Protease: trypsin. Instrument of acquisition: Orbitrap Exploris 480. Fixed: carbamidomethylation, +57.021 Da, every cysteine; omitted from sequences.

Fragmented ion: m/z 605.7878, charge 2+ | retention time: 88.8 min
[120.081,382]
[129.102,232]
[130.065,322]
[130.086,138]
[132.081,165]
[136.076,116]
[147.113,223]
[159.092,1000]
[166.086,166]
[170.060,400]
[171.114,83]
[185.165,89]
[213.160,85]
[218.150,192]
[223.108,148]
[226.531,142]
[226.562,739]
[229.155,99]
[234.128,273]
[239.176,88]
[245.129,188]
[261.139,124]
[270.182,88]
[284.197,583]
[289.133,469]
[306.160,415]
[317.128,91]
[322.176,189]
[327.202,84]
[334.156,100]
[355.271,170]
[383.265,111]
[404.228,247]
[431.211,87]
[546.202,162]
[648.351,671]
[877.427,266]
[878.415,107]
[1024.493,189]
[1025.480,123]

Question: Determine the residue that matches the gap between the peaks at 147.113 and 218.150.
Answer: Spacing 71.037 -> alanine (A), residue mass 71.037.

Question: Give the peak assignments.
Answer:
y1 147.113
y2 218.150
y3 404.228
y5 648.351
y7 877.427
y8 1024.493
b2 334.156
y1-H2O 129.102
y1-NH3 130.086
b4-NH3 546.202
a2 306.160
internal-PF 245.129
internal-PFW 431.211
immonium F 120.081
immonium W 159.092

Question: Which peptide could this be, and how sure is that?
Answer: WFNDPFWAK, 0.99

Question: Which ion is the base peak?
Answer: m/z 159.092 represents immonium W, namely the immonium ion of tryptophan.